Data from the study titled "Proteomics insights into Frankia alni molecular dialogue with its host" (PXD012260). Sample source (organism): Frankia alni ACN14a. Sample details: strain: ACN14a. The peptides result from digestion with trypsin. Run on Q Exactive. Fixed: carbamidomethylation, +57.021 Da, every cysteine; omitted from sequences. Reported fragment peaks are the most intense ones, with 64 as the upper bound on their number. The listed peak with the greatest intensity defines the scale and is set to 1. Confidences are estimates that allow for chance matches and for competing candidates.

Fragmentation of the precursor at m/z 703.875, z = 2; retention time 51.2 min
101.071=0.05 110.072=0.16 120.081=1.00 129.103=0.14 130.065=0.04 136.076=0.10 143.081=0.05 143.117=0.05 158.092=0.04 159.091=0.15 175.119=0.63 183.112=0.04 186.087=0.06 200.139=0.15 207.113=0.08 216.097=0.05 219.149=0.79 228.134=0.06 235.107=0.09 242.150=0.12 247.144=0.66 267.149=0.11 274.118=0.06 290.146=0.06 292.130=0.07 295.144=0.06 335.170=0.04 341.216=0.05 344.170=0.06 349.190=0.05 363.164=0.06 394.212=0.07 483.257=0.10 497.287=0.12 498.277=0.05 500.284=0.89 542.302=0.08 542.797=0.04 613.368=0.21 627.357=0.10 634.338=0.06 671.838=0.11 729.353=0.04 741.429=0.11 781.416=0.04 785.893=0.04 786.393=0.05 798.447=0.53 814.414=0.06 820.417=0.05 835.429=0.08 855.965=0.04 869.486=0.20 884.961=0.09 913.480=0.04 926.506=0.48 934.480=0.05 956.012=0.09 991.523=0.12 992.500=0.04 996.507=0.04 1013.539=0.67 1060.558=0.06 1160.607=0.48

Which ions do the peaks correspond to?
immonium Q (101.071), immonium F (120.081), y1-NH3+ (158.092), y1+ (175.119), internal GQ (186.087), internal FS-CO (207.113), internal SGA (216.097), a2+ (219.149), internal FS (235.107), internal QI (242.150), b2+ (247.144), internal FF-CO (267.149), internal FSG-H2O (274.118), y2+ (290.146), internal FSG (292.130), internal FF (295.144), internal FSGA (363.164), b3+ (394.212), y4-NH3+ (483.257), y4+ (500.284), y5+ (613.368), y6+ (741.429), y7-NH3+ (781.416), y7+ (798.447), y8+ (869.486), y9+ (926.506), y10-NH3+ (996.507), y10+ (1013.539), y11+ (1160.607)

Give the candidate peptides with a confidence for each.
* VFFSGAGQIPIDR | almost certain

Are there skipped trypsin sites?
No.

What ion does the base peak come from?
m/z 120.081 is identified as immonium F, representing the immonium ion of phenylalanine.

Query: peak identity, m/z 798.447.
The peak at m/z 798.447 is assigned to y7+, which represents the last 7 residues (GQIPIDR), charge 1+.

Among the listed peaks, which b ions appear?
b2 and b3.